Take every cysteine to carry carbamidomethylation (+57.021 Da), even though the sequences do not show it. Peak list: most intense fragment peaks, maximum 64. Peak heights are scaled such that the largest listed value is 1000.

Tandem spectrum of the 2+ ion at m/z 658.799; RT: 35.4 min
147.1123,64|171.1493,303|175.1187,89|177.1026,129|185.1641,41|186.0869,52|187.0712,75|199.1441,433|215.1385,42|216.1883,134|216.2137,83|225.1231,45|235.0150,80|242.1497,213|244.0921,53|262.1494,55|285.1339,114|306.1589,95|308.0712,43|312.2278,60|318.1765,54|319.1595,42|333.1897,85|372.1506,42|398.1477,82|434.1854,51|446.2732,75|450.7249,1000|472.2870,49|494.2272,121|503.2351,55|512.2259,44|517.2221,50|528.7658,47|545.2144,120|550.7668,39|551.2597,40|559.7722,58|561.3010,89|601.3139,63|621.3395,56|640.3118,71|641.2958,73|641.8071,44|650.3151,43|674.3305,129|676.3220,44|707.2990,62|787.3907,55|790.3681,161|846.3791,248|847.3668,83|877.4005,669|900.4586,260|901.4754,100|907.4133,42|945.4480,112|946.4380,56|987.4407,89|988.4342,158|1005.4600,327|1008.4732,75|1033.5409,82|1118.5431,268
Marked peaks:
- 175.1187: y_1 +R
- 306.1589: y_2 +M
- 674.3305: y_6
- 846.3791: y_8 +GD
- 945.4480: y_9 +V
- 187.0712: b_2 +GE
- 244.0921: b_3 +G
- 372.1506: b_4 +Q
Peptide: GEGQVGDGPVDMR
Est. probability: 90%
Next best: -
From protein: GATA zinc finger domain containing 2A (GATAD2A, A0A3S5ZPD8)
Further peaks fit a co-eluting peptide: VVIQSNDDIASR, charge 2, m/z 658.85; its peaks: b_2 199.1441, y_2 262.1494, b_3 312.2278, y_3 333.1897, y_4 446.2732, y_5 561.3010, y_6 676.3220, y_7 790.3681, y_8 877.4005, y_9 1005.4600, y_10 1118.5431

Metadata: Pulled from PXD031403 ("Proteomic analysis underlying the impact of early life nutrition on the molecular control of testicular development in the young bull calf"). Sample organism: Bos taurus. Conditions of this sample: material: testes parenchyma. The proteins had been digested by trypsin. MS instrument: Q Exactive | fragmentation: HCD.